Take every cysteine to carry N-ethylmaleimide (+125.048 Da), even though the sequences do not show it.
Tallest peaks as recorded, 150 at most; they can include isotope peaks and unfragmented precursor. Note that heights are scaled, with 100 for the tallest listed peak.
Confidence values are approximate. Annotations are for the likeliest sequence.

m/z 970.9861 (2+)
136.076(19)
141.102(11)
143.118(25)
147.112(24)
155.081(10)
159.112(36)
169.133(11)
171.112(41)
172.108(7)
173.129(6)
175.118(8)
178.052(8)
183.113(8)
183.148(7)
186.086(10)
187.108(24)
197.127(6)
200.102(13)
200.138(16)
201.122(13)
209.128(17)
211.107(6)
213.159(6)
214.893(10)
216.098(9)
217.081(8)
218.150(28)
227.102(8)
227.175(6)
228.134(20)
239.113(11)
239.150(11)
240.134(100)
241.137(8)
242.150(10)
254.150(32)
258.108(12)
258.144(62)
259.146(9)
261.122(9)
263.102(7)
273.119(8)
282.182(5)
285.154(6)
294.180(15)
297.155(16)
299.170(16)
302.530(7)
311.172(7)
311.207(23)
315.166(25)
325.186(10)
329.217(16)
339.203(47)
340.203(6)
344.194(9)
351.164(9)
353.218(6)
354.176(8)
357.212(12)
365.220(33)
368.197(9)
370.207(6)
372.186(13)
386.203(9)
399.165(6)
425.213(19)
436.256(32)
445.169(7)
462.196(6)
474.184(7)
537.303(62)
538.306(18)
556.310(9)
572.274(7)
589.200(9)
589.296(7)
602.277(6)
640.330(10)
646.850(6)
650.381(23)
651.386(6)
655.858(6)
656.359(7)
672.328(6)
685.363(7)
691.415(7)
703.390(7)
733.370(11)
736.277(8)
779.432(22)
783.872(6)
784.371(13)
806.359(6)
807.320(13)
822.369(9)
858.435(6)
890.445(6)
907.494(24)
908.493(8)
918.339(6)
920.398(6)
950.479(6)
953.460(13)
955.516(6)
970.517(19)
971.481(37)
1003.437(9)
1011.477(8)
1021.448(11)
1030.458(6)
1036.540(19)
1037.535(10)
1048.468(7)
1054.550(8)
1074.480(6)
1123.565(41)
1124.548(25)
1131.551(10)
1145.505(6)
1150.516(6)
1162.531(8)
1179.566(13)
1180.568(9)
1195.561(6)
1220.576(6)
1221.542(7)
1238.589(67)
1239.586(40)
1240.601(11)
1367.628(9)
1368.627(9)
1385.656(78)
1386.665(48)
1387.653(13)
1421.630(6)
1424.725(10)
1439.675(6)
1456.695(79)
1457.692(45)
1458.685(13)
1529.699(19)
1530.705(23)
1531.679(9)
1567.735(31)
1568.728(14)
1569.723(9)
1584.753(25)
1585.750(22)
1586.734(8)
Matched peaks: a2 = 143.118 | y1 = 147.112 | internal SV-CO = 159.112 | b2 = 171.112 | internal QA-CO = 172.108 | internal SV = 187.108 | internal QA = 200.102 | y2-H2O = 200.138 | y2-NH3 = 201.122 | internal SE = 217.081 | y2 = 218.150 | internal VQ = 228.134 | b3-H2O = 240.134 | b3-H2O+i = 241.137 | internal EQ = 258.108 | b3 = 258.144 | b3+i = 259.146 | internal FD = 263.102 | internal SVQ-H2O = 297.155 | internal VQA = 299.170 | internal SVQ = 315.166 | a4 = 329.217 | b4-H2O = 339.203 | b4-H2O+i = 340.203 | b4 = 357.212 | y3 = 365.220 | internal SVQA = 386.203 | y4 = 436.256 | internal QAFD = 462.196 | internal SEQE = 474.184 | y5 = 537.303 | y5+i = 538.306 | b6 = 556.310 | y6 = 650.381 | y6+i = 651.386 | b7-H2O = 685.363 | y7 = 779.432 | y14-H2O^2 = 783.872 | y14-NH3^2 = 784.371 | y8 = 907.494 | y8+i = 908.493 | y9 = 1036.540 | y9+i = 1037.535 | y10 = 1123.565 | b11-NH3 = 1145.505 | b11 = 1162.531 | y11-H2O = 1220.576 | y11 = 1238.589 | y11+i = 1239.586 | y12-H2O = 1367.628 | y12-NH3 = 1368.627 | y12 = 1385.656 | y12+i = 1386.665 | y13-NH3 = 1439.675 | y13 = 1456.695 | y13+i = 1457.692 | y13+2i = 1458.685 | y14-NH3 = 1567.735 | y14-NH3+i = 1568.728 | y14-NH3+2i = 1569.723 | y14 = 1584.753 | y14+i = 1585.750
First choice: GLSVQAFDSEQEITAFAK, probability 99%
Modifications: none
Calculated monoisotopic mass: 1939.9527 Da
Mass error: +2.5 ppm
Intensity explained: 63%
Bond coverage: 16 of 17
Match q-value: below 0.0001
Neutral mass: 1939.958 Da
Order taken from the database: G1-L2

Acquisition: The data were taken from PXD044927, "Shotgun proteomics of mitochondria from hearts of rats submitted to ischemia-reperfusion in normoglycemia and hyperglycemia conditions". The sample was sourced from Rattus norvegicus. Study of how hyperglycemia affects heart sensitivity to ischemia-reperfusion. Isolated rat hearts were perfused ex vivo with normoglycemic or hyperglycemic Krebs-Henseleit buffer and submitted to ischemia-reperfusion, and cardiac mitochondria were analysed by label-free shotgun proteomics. Experimental condition: material: cardiac mitochondria; treatment: ex vivo ischemia-reperfusion; medium: hyperglycemic Krebs-Henseleit buffer. For digestion, trypsin was used. MS instrument: Q Exactive HF.